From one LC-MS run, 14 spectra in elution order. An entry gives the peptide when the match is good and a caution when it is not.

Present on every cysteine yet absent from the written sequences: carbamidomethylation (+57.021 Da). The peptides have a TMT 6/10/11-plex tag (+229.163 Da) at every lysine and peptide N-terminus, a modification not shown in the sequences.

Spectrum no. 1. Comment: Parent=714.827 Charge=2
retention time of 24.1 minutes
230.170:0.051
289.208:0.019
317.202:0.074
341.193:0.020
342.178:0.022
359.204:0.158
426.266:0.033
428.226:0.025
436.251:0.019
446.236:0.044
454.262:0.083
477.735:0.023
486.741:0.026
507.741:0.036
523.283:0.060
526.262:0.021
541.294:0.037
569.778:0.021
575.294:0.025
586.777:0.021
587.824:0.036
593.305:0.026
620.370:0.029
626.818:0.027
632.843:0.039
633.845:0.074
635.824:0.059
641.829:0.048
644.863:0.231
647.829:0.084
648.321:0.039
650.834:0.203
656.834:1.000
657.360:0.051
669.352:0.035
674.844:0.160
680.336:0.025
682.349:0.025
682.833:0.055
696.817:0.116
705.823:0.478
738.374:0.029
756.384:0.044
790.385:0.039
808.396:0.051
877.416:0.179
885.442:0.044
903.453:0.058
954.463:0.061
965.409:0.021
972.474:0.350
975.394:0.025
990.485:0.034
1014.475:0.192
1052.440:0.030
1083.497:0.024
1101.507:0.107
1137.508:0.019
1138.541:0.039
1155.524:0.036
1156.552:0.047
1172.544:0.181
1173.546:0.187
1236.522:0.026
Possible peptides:
  SHSQSFS[Phospho]PSR	85%
  SHS[Phospho]QSFSPSR	10%
  SHSQS[Phospho]FSPSR	5%
The fragments leave the site open.
Cleavages seen: 7 of 9 | Source protein: Nuclear polyadenylated RNA-binding protein NAB2, putative (PF3D7_0623100, C6KT67)
Identified fragments under the best match:
mz,ion
230.170,whole tag
289.208,a1+
317.202,b1+
341.193,y3-H2O+
342.178,y3-NH3+
359.204,y3+
426.266,a2+
428.226,y4-H3PO4+
436.251,b2-H2O+
454.262,b2+
486.741,b7-H3PO4++
507.741,y9-H3PO4++
523.283,b3-H2O+
541.294,b3+
575.294,y5-H3PO4+
669.352,b4+
705.823,p-H2O++
738.374,b5-H2O+
756.384,b5+
790.385,y7-H3PO4+
877.416,y8-H3PO4+
885.442,b6-H2O+
903.453,b6+
972.474,b7-H3PO4+
975.394,y8+
1014.475,y9-H3PO4+
1052.440,b7-H2O+
1156.552,b9-H3PO4+
1236.522,b9-H2O+

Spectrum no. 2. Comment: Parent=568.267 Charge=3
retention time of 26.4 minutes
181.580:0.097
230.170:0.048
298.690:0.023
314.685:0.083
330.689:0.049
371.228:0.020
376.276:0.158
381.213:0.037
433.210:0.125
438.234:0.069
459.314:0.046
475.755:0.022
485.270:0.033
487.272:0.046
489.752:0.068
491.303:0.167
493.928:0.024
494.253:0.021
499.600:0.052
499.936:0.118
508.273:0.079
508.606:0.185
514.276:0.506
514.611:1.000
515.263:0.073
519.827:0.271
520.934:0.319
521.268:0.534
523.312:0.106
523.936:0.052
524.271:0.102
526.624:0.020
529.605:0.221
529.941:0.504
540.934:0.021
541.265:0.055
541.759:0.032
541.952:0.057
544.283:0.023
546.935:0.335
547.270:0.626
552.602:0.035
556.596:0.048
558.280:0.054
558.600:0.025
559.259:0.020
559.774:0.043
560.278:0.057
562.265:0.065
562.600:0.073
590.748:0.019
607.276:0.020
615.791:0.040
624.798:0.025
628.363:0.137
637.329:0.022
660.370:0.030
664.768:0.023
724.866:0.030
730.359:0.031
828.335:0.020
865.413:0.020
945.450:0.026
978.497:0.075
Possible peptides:
  S[Phospho]TSNENTHM[Oxidation]K	35%
  STS[Phospho]NENTHM[Oxidation]K	35%
  ST[Phospho]SNENTHM[Oxidation]K	15%
The fragments leave the site open.
Source protein: Probable ATP-dependent helicase PF08_0048 (PF08_0048, C0H4W3)
Identified fragments under the best match:
mz,ion
230.170,whole tag
298.690,y3-CH4SO++
330.689,y3++
376.276,y1+
381.213,y4++
438.234,y5++
459.314,y2-CH4SO+
487.272,b3-H3PO4+
523.312,y2+
541.759,b8-H3PO4++
546.935,p-CH4SO+++
547.270,p-CH4SO+++ iso1
559.774,y7++
560.278,y7++ iso1
562.265,p-H2O+++
562.600,p-H2O+++ iso1
590.748,b8++
660.370,y3+
730.359,b5-H3PO4+
828.335,b5+
945.450,b7-H3PO4+

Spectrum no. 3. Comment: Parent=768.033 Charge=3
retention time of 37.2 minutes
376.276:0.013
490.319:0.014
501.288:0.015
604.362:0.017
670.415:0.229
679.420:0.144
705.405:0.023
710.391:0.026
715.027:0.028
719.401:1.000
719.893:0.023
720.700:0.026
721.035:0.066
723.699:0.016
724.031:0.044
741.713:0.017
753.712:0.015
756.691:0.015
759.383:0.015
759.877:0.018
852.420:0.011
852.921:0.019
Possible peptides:
  S[Phospho]TTNEYNINTNHNNK	40%
  STT[Phospho]NEYNINTNHNNK	25%
  ST[Phospho]TNEYNINTNHNNK	15%
  STTNEYNINT[Phospho]NHNNK	5%
The fragments leave the site open.
Source protein: Zinc finger protein, putative (PF3D7_1008100, Q8IJW2)
Identified fragments under the best match:
mz,ion
376.276,y1+
490.319,y2+
501.288,b3-H3PO4+
604.362,y3+
852.420,y12++
852.921,y12++ iso1

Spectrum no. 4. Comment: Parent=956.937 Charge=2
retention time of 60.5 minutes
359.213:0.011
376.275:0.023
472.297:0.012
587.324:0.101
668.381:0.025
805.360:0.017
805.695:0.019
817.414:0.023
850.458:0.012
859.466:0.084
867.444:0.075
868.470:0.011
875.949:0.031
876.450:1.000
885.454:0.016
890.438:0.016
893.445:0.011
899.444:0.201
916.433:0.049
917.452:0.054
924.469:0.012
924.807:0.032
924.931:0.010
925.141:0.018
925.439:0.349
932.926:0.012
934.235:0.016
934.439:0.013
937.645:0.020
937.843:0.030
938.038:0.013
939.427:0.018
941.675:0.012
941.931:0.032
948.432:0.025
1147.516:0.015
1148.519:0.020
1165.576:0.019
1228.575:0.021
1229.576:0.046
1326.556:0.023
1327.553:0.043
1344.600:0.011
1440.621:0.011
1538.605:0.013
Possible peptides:
  EIDTEM[Oxidation]NS[Phospho]YEK	90%
Cleavages seen: 6 of 10 | Source protein: Drug/metabolite transporter DMT1, putative (PF3D7_0715800, Q8IBU2)
Identified fragments:
mz,ion
359.213,b1+
376.275,y1+
472.297,b2+
587.324,b3+
668.381,y3+
817.414,b5+
924.931,p-CH4SO++
1147.516,b8-H3PO4+
1148.519,b8-H3PO4+ iso1
1228.575,y8-H3PO4+
1326.556,y8+

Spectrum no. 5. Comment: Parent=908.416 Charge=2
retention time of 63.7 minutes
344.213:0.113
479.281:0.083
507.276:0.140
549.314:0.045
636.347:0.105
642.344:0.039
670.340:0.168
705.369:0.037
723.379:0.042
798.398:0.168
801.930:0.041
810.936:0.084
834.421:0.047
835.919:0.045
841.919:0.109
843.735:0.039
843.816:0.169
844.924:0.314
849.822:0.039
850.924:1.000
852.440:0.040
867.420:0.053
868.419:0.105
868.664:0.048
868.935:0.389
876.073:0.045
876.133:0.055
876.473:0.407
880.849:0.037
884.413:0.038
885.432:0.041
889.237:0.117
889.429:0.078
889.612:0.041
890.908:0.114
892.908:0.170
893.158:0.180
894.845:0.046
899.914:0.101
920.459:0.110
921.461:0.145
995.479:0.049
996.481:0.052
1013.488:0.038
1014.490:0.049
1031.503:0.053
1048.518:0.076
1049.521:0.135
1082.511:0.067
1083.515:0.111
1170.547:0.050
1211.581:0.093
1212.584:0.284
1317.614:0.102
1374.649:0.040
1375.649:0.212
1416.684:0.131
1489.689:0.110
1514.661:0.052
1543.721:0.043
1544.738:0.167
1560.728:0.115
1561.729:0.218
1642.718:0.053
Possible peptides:
  NYYQSQS[Phospho]SFVQR	85%
  NYYQS[Phospho]QSSFVQR	10%
The fragments leave the site open.
Cleavages seen: 8 of 11 | Source protein: Rhomboid-like protease (PF3D7_1114100.2, A0A143ZYK6)
Identified fragments under the best match:
mz,ion
344.213,b1+
479.281,a2+
507.276,b2+
549.314,y4+
636.347,y5+
642.344,a3+
670.340,b3+
705.369,y6-H3PO4+
798.398,b4+
867.420,b5-H2O+
885.432,b5+
920.459,y8-H3PO4+
995.479,b6-H2O+
996.481,b6-H2O+ iso1
1013.488,b6+
1048.518,y9-H3PO4+
1082.511,b7-H3PO4+
1211.581,y10-H3PO4+
1374.649,y11-H3PO4+

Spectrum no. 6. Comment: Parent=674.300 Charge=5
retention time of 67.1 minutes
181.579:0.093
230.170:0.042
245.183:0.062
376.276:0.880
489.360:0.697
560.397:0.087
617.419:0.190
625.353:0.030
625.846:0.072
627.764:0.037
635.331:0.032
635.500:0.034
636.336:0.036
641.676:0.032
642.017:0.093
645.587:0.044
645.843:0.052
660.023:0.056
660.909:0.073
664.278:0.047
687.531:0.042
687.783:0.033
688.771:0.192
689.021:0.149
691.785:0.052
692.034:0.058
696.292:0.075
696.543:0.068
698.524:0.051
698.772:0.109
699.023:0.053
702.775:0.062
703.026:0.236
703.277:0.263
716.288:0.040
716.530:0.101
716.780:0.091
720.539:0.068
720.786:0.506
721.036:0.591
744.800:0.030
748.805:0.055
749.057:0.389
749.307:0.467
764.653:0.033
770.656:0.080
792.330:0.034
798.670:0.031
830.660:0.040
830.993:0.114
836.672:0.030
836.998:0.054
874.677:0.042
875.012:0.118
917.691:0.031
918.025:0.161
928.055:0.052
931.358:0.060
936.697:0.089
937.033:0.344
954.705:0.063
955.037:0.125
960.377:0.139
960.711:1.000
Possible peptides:
  DNNY[Phospho]THHDDHFYNSSSYTNEGAIK	30%
  DNNYT[Phospho]HHDDHFYNSSSYTNEGAIK	20%
  DNNYTHHDDHFYNSSS[Phospho]YTNEGAIK	10%
  DNNYTHHDDHFYNSS[Phospho]SYTNEGAIK	10%
The fragments leave the site open.
Identified fragments under the best match:
mz,ion
230.170,whole tag
245.183,y2++
376.276,y1+
489.360,y2+
560.397,y3+
617.419,y4+
874.677,b19+++
875.012,b19+++ iso1
917.691,b20+++
936.697,b21+++
960.377,b22+++

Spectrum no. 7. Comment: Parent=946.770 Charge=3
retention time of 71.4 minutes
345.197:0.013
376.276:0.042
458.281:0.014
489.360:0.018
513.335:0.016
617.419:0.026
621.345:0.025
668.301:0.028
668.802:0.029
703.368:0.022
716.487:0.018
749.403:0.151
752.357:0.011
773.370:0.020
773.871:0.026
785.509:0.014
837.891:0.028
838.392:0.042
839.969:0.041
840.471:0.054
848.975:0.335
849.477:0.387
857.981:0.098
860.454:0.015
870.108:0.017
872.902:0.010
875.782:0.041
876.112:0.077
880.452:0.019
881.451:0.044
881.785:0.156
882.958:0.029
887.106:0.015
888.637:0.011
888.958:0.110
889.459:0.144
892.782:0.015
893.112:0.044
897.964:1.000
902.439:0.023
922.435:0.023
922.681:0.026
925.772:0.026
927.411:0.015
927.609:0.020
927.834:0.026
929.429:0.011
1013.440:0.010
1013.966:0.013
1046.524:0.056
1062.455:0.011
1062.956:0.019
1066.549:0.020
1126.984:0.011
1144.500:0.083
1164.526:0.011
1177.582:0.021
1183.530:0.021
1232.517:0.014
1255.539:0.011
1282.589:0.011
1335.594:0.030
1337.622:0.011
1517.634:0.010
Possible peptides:
  YNHM[Oxidation]QTSNNPIES[Phospho]NS[Phospho]VQIK	90%
Cleavages seen: 7 of 18 | Source protein: Spindle pole body protein, putative (PF3D7_0303500, O97225)
Identified fragments:
mz,ion
376.276,y1+
489.360,y2+
617.419,y3+
668.301,b9++
668.802,b9++ iso1
703.368,y10-H3PO4++
716.487,y4+
752.357,y10++
773.370,b11++
773.871,b11++ iso1
785.509,y5-H3PO4+
837.891,b12++
838.392,b12++ iso1
929.429,b14-H3PO4++
1062.455,b16-H3PO4++
1062.956,b16-H3PO4++ iso1
1066.549,y7-H3PO4+
1164.526,y7+
1335.594,b9+

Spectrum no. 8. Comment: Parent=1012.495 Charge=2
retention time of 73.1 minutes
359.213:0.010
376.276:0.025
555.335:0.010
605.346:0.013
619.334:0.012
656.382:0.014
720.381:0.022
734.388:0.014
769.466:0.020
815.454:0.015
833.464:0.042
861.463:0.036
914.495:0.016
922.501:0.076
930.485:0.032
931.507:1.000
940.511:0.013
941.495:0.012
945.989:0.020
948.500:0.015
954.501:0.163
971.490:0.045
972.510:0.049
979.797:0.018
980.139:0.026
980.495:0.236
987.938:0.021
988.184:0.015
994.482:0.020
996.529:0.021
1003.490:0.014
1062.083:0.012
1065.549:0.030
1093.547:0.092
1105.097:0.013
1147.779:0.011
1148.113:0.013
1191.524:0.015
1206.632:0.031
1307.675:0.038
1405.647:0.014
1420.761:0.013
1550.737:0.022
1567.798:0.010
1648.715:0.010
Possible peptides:
  EM[Oxidation]LTIYS[Phospho]NQNEK	99%
Cleavages seen: 7 of 11 | Source protein: Ribonuclease, putative (PF3D7_0615400, C6KSZ5)
Identified fragments:
mz,ion
359.213,b1+
376.276,y1+
555.335,b3-CH4SO+
619.334,b3+
656.382,b4-CH4SO+
720.381,b4+
769.466,b5-CH4SO+
815.454,b5-H2O+
833.464,b5+
861.463,y5+
930.485,y6-H3PO4+
980.495,p-CH4SO++
996.529,b6+
1003.490,p-H2O++
1065.549,b7-H3PO4+
1093.547,y7-H3PO4+
1191.524,y7+
1206.632,y8-H3PO4+
1420.761,y10-H3PO4+
1550.737,b11-H3PO4+
1567.798,y11-H3PO4+
1648.715,b11+

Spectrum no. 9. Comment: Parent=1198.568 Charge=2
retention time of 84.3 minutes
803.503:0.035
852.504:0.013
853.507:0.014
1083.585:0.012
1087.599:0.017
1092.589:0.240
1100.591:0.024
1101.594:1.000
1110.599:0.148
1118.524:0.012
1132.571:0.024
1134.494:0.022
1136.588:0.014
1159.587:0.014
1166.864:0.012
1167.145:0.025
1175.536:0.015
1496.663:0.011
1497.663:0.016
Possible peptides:
  KTDYS[Phospho]S[Phospho]EDEIYAK	40%
  KTDY[Phospho]S[Phospho]SEDEIYAK	10%
  KTDY[Phospho]SS[Phospho]EDEIYAK	5%
The fragments leave the site open.
Identified fragments under the best match:
mz,ion
803.503,b3+
852.504,y5+
853.507,y5+ iso1

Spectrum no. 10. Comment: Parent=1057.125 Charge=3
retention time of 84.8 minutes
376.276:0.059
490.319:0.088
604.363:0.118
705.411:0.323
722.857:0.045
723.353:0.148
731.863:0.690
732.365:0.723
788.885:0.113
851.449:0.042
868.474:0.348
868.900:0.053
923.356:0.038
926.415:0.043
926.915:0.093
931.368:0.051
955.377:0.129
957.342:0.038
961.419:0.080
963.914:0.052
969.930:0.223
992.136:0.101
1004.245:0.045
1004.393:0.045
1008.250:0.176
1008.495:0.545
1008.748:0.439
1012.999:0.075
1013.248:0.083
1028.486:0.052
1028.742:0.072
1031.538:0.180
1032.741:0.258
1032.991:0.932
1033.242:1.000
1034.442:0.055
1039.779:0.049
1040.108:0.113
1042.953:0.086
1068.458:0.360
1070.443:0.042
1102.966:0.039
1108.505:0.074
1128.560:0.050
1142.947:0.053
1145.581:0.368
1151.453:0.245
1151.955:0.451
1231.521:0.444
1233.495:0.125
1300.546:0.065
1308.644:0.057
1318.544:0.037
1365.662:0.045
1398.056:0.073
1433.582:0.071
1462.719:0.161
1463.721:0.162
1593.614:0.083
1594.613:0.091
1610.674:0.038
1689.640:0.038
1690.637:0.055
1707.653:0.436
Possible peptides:
  NNSS[Phospho]NEIYSDCNPGYNYYTNNK	50%
  NNS[Phospho]SNEIYSDCNPGYNYYTNNK	45%
The fragments leave the site open.
Source protein: Alpha/beta hydrolase, putative (PF3D7_0403800, Q8I1Z1)
Identified fragments under the best match:
mz,ion
376.276,y1+
490.319,y2+
604.363,y3+
705.411,y4+
722.857,y10-H2O++
723.353,y10-NH3++
731.863,y10++
732.365,y10++ iso1
788.885,y11++
851.449,y5-NH3+
868.474,y5+
868.900,y12++
926.415,y13++
926.915,y13++ iso1
955.377,b6+
961.419,y14-NH3++
969.930,y14++
1031.538,y6+
1042.953,y15-NH3++
1068.458,b7+
1128.560,y7-NH3+
1145.581,y7+
1231.521,b8+
1300.546,b9-H2O+
1308.644,y8+
1318.544,b9+
1365.662,y9+
1433.582,b10+
1462.719,y10+
1463.721,y10+ iso1
1593.614,b11+
1594.613,b11+ iso1
1689.640,b12-H2O+
1690.637,b12-NH3+
1707.653,b12+

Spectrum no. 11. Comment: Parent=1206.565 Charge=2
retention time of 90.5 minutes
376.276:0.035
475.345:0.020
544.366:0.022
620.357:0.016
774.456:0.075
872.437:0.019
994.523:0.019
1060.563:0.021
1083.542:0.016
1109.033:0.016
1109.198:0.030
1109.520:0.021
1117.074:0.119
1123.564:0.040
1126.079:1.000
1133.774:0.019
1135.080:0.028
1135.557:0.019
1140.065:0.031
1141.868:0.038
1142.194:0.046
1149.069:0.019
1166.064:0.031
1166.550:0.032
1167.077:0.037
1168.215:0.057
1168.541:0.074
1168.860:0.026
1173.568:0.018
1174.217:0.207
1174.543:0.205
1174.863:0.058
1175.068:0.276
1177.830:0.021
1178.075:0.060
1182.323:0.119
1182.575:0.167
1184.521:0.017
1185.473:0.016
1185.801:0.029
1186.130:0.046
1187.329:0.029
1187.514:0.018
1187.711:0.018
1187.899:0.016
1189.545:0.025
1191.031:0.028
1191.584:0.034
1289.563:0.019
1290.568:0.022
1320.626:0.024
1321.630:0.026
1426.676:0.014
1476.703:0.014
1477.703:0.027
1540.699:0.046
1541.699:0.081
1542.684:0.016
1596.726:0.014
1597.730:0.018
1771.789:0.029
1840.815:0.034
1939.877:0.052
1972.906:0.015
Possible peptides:
  INYM[Oxidation]QVEGNMDTES[Phospho]VK	85%
  INYM[Oxidation]QVEGNMDT[Phospho]ESVK	5%
The fragments leave the site open.
Cleavages seen: 6 of 15 | Source protein: SUMO-activating enzyme subunit (PF3D7_1237000, Q8I553)
Identified fragments under the best match:
mz,ion
376.276,y1+
475.345,y2+
544.366,y3-H3PO4+
620.357,b3+
774.456,y5-H3PO4+
872.437,y5+
994.523,b6+
1123.564,b7+
1191.584,y9-H3PO4+
1289.563,y9+
1290.568,y9+ iso1
1320.626,y10-H3PO4+
1321.630,y10-H3PO4+ iso1
1476.703,b11-CH4SO+
1540.699,b11+
1541.699,b11+ iso1

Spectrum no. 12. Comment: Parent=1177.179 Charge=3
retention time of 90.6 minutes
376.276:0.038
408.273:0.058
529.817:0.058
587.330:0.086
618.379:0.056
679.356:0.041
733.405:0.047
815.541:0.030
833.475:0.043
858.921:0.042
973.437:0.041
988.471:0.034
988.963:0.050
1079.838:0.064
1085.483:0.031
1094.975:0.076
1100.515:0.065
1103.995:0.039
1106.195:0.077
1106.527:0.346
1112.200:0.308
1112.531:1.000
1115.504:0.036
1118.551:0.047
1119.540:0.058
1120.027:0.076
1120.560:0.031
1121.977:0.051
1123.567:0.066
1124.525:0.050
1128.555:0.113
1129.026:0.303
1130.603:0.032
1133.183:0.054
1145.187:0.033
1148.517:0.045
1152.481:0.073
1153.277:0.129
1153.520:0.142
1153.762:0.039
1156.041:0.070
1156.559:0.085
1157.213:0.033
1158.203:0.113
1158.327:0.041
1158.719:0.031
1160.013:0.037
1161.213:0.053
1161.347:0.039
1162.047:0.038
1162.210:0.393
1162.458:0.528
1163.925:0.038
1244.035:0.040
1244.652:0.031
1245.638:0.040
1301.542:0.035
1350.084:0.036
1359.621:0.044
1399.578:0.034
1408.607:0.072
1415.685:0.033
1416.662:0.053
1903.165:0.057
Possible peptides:
  KIDQDDS[Phospho]DETEEEDDLS[Phospho]DVDQNK	85%
Cleavages seen: 6 of 22 | Source protein: non-specific serine/threonine protein kinase (PF3D7_0302100, O77306)
Identified fragments:
mz,ion
376.276,y1+
408.273,b3++
529.817,b5++
587.330,b6++
618.379,y3+
679.356,b8-H3PO4++
733.405,y4+
815.541,b3+
858.921,b11-H3PO4++
1350.084,b19-H3PO4++

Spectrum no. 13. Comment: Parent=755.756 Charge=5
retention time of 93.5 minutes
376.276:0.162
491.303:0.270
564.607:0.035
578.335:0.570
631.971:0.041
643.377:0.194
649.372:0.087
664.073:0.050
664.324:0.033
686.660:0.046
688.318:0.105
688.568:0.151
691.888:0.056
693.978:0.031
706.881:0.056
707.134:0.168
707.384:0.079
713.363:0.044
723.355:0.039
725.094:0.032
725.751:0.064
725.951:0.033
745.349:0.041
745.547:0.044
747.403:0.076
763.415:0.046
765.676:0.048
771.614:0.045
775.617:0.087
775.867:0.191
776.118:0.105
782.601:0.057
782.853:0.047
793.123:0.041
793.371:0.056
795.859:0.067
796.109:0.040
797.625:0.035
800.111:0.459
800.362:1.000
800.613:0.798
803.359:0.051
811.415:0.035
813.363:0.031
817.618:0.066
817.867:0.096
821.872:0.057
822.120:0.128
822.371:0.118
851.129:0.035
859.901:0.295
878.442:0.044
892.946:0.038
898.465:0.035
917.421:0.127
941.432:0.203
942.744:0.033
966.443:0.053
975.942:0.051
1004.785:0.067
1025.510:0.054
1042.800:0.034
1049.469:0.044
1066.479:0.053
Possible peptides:
  HLEDLERSNS[Phospho]DIYS[Phospho]ESQKFDNASDK	25%
  HLEDLERSNS[Phospho]DIYSES[Phospho]QKFDNASDK	25%
  HLEDLERS[Phospho]NSDIYS[Phospho]ESQKFDNASDK	20%
  HLEDLERS[Phospho]NSDIYSES[Phospho]QKFDNASDK	20%
The fragments leave the site open.
Source protein: Glideosome-associated protein 45 (GAP45, Q8I5I8)
Identified fragments under the best match:
mz,ion
376.276,y1+
491.303,y2+
578.335,y3+
631.971,y12+++
649.372,y4+
691.888,y8++
747.403,y9-NH3++
763.415,y5+
803.359,b11++
859.901,b12++
878.442,y6+
898.465,y12-H3PO4++
917.421,b18+++
941.432,b13++
966.443,b19+++
975.942,b14-H3PO4++
1004.785,b20+++
1025.510,y7+
1042.800,b21+++
1066.479,b22+++

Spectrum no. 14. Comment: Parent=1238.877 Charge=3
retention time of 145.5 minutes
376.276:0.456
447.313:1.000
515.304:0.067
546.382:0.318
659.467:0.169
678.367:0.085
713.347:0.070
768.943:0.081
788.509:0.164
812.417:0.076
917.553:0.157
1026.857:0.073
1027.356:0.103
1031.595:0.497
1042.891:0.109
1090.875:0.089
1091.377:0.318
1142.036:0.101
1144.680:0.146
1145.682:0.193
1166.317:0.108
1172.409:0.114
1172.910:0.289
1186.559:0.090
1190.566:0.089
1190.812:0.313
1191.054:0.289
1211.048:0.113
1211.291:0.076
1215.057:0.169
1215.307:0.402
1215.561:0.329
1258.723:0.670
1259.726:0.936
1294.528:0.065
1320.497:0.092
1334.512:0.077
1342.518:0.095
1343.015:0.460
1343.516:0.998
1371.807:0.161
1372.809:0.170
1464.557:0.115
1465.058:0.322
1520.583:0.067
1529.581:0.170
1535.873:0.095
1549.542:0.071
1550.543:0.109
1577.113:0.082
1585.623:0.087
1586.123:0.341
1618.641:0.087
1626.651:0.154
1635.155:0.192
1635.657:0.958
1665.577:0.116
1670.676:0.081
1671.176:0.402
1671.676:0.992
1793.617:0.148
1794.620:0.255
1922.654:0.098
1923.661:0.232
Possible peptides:
  GLDYDDT[Phospho]DDDDDEEEEYINLNEELVAK	70%
  GLDY[Phospho]DDTDDDDDEEEEYINLNEELVAK	30%
The fragments leave the site open.
Source protein: Tudor staphylococcal nuclease (PF3D7_1136300, Q8II01)
Identified fragments under the best match:
mz,ion
376.276,y1+
447.313,y2+
515.304,b3+
546.382,y3+
659.467,y4+
678.367,b4+
788.509,y5+
917.553,y6+
1031.595,y7+
1144.680,y8+
1145.682,y8+ iso1
1258.723,y9+
1259.726,y9+ iso1
1371.807,y10+
1372.809,y10+ iso1
1549.542,b11+
1550.543,b11+ iso1
1793.617,b13+
1794.620,b13+ iso1
1922.654,b14+

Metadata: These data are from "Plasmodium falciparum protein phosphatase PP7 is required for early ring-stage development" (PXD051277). Sampled organism(s): Plasmodium falciparum 3D7. Sample conditions: strain: 3D7 DiCre PP7-HA:loxP; material: schizonts (saponin-lysed parasite pellet); medium: RPMI 1640 with Albumax II in human erythrocytes; extract: SMOAC phosphopeptide enrichment, basic reversed-phase fractionation; tmt channels: vehicle (DMSO) vs rapamycin-induced PP7 disruption, 5 each; fraction: fraction 4. Digestion enzyme: trypsin. Recorded with CID fragmentation (instrument: Orbitrap Eclipse).